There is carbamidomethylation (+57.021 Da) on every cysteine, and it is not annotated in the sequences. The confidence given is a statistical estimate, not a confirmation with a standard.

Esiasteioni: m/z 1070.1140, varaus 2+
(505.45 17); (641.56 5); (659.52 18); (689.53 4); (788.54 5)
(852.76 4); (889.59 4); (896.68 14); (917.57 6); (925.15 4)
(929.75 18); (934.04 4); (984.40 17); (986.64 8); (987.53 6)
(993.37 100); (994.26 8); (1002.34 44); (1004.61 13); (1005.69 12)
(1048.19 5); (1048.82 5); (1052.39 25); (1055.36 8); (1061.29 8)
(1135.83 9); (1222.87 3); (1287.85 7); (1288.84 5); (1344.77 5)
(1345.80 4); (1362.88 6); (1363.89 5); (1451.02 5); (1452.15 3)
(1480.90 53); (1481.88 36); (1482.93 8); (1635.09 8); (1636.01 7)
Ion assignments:
m/z 659.52: y6
m/z 852.76: y8
m/z 1135.83: y10
m/z 1222.87: y11
m/z 1451.02: y13
m/z 1635.09: y15
m/z 929.75: y17++
m/z 505.45: b5
m/z 689.53: b7
m/z 917.57: b9
m/z 1004.61: b10
m/z 1287.85: b12
m/z 1344.77: b13
m/z 1480.90: b14
m/z 896.68: b17++
m/z 925.15: b18++
m/z 993.37: b19++
m/z 641.56: y6-H2O
m/z 986.64: b10-H2O
m/z 984.40: b19-H2O++
m/z 889.59: a9
m/z 1061.29: prec-H2O++
m/z 1288.84: b12 isotope
m/z 1345.80: b13 isotope
m/z 1452.15: y13 isotope
m/z 1481.88: b14 isotope
m/z 1636.01: y15 isotope
Putative peptide: APIGR[Label:13C(6)15N(4)]PSPMSPWGK[Label:13C(6)15N(2)]PTLGK[Label:13C(6)15N(2)]K[Label:13C(6)15N(2)]
Reliability: 0.99
Mass error: +0.5 ppm
Share of listed intensity explained: 73%
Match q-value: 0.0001
Protein match: Large ribosomal subunit protein uL2 (rplB, A6QJ89)
Protein positions: 239-258
Protein's organism: Staphylococcus aureus
Residues the ladder does not order: A1-I3, G4-R5, P6-S7, P8-M9, P11-W12, P15-L17

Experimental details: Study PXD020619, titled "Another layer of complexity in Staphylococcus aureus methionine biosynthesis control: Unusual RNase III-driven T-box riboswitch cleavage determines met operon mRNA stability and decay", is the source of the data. The origin of the sample is Staphylococcus aureus subsp. aureus str. Newman. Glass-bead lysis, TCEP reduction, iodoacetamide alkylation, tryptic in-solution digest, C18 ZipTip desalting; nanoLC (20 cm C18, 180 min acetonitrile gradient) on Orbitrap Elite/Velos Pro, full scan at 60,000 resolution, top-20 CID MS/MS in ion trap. Proteins were cut into peptides with trypsin. Fragments were measured at unit resolution, so match them within 0.5 m/z.